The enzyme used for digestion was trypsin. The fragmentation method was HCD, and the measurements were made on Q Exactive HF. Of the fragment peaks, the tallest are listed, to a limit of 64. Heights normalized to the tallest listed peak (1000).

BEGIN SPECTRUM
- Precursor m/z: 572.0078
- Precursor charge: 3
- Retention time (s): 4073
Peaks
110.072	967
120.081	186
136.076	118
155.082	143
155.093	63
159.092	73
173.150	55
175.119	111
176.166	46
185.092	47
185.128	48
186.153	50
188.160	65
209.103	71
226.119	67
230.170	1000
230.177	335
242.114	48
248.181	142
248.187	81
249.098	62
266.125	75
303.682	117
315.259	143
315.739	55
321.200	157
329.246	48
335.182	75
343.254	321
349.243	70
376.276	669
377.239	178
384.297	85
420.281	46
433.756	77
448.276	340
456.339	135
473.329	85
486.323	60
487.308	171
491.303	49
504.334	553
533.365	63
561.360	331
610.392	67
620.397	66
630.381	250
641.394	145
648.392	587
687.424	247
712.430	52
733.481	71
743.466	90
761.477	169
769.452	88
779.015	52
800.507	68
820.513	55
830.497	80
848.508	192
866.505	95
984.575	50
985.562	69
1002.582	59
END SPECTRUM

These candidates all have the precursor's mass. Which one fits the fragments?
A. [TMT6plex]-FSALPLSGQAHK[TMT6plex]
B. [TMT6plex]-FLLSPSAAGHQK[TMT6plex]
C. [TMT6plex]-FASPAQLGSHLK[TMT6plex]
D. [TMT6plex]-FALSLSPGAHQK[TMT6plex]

Which one? D, [TMT6plex]-FALSLSPGAHQK[TMT6plex].

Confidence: firm, 99%
Peak annotations: [(230.170, "whole tag"), (110.072, "imm. H"), (376.276, "y1"), (648.392, "b4"), (504.334, "y2"), (448.276, "b2"), (561.360, "b3"), (630.381, "b4-H2O"), (848.508, "b6"), (120.081, "imm. F"), (377.239, "b1"), (487.308, "y2-NH3"), (761.477, "b5"), (321.200, "y3^2+"), (641.394, "y3"), (155.082, "internal-PG"), (866.505, "y6"), (743.466, "b5-H2O"), (769.452, "y5"), (830.497, "b6-H2O"), (433.756, "y6^2+"), (266.125, "internal-HQ"), (209.103, "internal-AH"), (733.481, "a5"), (349.243, "a1"), (226.119, "internal-PGA"), (620.397, "a4"), (533.365, "a3"), (486.323, "y2-H2O"), (1002.582, "b8"), (820.513, "a6"), (712.430, "y4"), (984.575, "b8-H2O"), (242.114, "internal-SPG"), (185.128, "internal-AL"), (185.092, "internal-SP"), (420.281, "a2")]